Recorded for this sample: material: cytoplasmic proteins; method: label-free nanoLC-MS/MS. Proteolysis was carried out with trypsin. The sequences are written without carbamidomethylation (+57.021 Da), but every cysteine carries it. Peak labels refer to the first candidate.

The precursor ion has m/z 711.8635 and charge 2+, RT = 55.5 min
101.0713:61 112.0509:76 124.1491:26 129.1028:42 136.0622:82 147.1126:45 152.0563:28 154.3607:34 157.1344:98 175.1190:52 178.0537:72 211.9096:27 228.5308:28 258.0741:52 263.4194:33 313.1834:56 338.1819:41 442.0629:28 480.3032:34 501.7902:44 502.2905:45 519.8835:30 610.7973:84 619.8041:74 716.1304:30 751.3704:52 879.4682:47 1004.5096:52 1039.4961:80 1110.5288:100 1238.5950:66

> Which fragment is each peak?
175.1190 → y1+ +R
751.3704 → y6+
879.4682 → y7+ +K
1039.4961 → y8+ +C
1110.5288 → y9+ +A
1238.5950 → y10+ +Q
619.8041 → y10++
313.1834 → b3+ +AIQ
610.7973 → y10-H2O++
157.1344 → a2+
101.0713 → Imm-Q

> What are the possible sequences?
AIQACKEYGVQR (confidence 0.99)

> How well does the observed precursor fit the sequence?
The theoretical m/z is 711.8615, which gives an error of +2.7 ppm.

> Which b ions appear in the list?
b3.

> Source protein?
tRNA N6-adenosine threonylcarbamoyltransferase (gcp_3, A0A8G2M9I2), residues 255 to 266; number of other genes with the same peptide: 3.

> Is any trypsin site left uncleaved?
Uncut after K6; total 1.